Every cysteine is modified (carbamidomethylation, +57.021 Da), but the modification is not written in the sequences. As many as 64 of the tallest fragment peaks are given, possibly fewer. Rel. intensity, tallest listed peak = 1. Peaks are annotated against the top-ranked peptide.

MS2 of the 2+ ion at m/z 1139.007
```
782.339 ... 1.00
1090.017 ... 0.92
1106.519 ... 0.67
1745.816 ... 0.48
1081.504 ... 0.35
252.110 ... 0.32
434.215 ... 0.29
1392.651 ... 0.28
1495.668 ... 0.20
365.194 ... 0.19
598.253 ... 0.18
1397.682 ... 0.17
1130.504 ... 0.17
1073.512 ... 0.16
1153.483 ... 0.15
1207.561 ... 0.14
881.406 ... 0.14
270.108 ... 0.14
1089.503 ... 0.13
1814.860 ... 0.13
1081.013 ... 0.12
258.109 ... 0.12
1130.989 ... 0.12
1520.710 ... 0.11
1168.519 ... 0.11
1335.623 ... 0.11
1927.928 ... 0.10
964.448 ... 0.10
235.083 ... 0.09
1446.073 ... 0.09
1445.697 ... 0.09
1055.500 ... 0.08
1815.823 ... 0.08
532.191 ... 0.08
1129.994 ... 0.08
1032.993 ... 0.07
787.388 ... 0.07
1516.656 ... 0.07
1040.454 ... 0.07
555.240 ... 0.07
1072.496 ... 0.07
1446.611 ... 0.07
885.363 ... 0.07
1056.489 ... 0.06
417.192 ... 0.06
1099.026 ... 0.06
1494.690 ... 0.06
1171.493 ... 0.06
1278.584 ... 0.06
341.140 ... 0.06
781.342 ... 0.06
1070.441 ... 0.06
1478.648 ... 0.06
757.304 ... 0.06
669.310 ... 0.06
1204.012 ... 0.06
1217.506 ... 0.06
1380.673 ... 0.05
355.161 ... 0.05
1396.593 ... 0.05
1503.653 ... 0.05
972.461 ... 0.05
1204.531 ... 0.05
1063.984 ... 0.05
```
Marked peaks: {"598.253": "y4", "782.339": "y6 +PS", "881.406": "y7 +V", "1106.519": "y9 +PQ", "1207.561": "y10 +T", "1335.623": "y12 +GA", "1392.651": "y13 +G", "1520.710": "y14 +Q", "1745.816": "y16 +PQ", "252.110": "b2 +NH", "365.194": "b3 +L", "532.191": "b4 +S[+79.9663]", "757.304": "b6 +PQ", "885.363": "b7 +Q", "1070.441": "b10 +GGA", "1171.493": "b11 +T", "1396.593": "b13 +PQ", "1495.668": "b14 +V", "1927.928": "y18-H3PO4", "1032.993": "y19-H3PO4++", "235.083": "b2-NH3", "434.215": "b4-H3PO4", "787.388": "b7-H3PO4", "972.461": "b10-H3PO4", "1073.512": "b11-H3PO4", "1153.483": "b11-H2O", "1397.682": "b14-H3PO4", "1478.648": "b14-NH3", "1090.017": "p-H3PO4++", "1129.994": "p-H2O++", "1130.504": "p-H2O++ M+1"}
Peptide: NHLS[+79.9663]PQQGGATPQVPSPCCR[+6.0201]
Estimated probability: 99%
Modified residues: phosphorylation on S4 and a heavy SILAC label on R20 | Elemental formula: C83[13C]6H144N31O33PS2 | Calculated mass: 2275.9923 Da | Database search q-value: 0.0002 | Protein match: Sentrin-specific protease 3 (SENP3, Q9H4L4) | Protein positions: 166-185 | Precursor neutral mass: 2275.999 Da

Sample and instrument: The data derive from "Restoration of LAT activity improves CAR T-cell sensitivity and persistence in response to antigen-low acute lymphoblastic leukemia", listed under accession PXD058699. The specimen is from Homo sapiens. Sample conditions: strain: Jurkat (CD22BBz CAR clone) co-incubated with NALM6; material: cells; time: 15 min co-incubation; extract: phosphopeptides (TiO2 and Fe-NTA enrichment); fraction: high pH fraction 6. Proteins were proteolysed with trypsin. Recorded with HCD fragmentation (instrument: Q Exactive HF-X).